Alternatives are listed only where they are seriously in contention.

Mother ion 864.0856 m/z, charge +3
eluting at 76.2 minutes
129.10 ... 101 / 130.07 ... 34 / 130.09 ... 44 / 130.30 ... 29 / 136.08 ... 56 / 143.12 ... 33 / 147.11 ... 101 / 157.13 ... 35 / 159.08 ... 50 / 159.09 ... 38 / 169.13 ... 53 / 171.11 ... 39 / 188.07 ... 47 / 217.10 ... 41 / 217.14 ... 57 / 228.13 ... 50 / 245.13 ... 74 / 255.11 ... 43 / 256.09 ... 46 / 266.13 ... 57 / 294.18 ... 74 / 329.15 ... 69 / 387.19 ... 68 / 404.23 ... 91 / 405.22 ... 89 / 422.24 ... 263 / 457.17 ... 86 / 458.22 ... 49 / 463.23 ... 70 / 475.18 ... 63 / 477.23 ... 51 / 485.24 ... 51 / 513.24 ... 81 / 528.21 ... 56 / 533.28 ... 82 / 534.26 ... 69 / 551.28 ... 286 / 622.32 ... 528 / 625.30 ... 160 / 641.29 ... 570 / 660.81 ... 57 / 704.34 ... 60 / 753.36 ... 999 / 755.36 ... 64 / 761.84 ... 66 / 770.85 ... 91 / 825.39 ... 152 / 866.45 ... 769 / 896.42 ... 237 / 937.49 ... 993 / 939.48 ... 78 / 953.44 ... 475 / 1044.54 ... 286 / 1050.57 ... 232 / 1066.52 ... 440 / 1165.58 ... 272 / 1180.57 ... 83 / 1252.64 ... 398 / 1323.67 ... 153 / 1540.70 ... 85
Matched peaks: {"y6": 753.36, "y8": 937.49, "y7": 866.45, "b5": 641.29, "y5": 622.32, "b9": 953.44, "b10": 1066.52, "y11": 1252.64, "y4": 551.28, "y10": 1165.58, "y3": 422.24, "b8": 896.42, "y9": 1050.57, "b13-H2O^2": 625.30, "y12": 1323.67, "b7": 825.39, "y1-H2O": 129.10, "y1": 147.11, "b16^2": 770.85, "y3-H2O": 404.23, "y3-NH3": 405.22, "b16": 1540.70, "b12": 1180.57, "y4-H2O": 533.28, "b4": 513.24, "y2": 294.18, "b2": 245.13, "y4-NH3": 534.26, "int(AEQ)": 329.15, "int(ASDI)": 387.19, "b16-H2O^2": 761.84, "b15-H2O^2": 704.34, "b14-H2O^2": 660.81, "a2": 217.14, "int(HQ)": 266.13, "int(MMHQ)": 528.21, "a4": 485.24, "b9^2": 477.23, "int(SA)": 159.08, "int(GIG)": 228.13, "y1-NH3": 130.09, "int(GI)": 171.11, "int(GI-CO)": 143.12}
Sequence: IMMHQPSAGIGGSASDIAIMAEQFK
Reliability: 99%
PTMs: none
Chemical formula: C111H180N30O35S3
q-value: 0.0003
Precursor neutral mass: 2589.235 Da
Order taken from the database: I1-M2, M3-H4, P6-S7

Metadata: The protease here was trypsin. Spectra were acquired by HCD fragmentation; the instrument was Q Exactive.